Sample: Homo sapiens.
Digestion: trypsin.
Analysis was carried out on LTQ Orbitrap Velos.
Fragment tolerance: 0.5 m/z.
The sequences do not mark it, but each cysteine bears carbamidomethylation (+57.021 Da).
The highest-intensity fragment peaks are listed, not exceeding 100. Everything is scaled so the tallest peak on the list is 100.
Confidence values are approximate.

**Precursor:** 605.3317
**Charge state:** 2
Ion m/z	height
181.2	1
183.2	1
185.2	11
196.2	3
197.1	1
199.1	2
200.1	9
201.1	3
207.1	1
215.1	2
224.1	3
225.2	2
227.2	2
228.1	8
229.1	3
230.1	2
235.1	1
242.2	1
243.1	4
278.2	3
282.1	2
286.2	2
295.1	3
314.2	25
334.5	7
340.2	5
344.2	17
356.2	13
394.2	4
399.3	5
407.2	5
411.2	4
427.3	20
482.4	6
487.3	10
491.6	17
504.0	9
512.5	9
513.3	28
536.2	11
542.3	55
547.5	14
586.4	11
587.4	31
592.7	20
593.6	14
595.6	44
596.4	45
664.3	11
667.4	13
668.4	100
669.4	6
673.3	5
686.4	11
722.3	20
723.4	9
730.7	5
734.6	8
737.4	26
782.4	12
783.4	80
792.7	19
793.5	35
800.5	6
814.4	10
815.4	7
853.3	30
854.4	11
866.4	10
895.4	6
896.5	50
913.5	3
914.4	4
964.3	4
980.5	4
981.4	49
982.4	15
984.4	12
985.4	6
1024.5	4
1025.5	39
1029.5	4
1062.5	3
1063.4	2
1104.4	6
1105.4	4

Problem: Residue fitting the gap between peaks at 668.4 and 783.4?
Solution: Gap of 115.0 observed, consistent with residue mass 115.0 for aspartate (D).

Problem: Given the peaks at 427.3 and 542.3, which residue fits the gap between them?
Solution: Taking the difference yields 115.0, in agreement with aspartate (D), residue mass 115.0.

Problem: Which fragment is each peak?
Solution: 185.2 = b2+; 314.2 = b3+; 344.2 = y2+; 399.3 = a4+; 427.3 = b4+; 513.3 = y8++; 542.3 = b5+; 596.4 = parent-H2O++; 668.4 = y5+; 669.4 = y5+ M+1; 783.4 = y6+; 866.4 = b8+; 896.5 = y7+; 1025.5 = y8+; 1029.5 = b9+

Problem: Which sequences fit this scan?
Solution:
- ALELDPNLYR[Label:13C(6)] | high, 99%

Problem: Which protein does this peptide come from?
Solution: Myosin-10 (MYH10, P35580), residues 753 to 762; it is shared, with other genes numbering 2.

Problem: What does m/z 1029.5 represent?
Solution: The ion b9+ accounts for m/z 1029.5: the first 9 residues (ALELDPNLY), charge 1+.

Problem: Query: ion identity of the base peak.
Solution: m/z 668.4 is due to y5+, that is, the last 5 residues (PNLYR), charge 1+.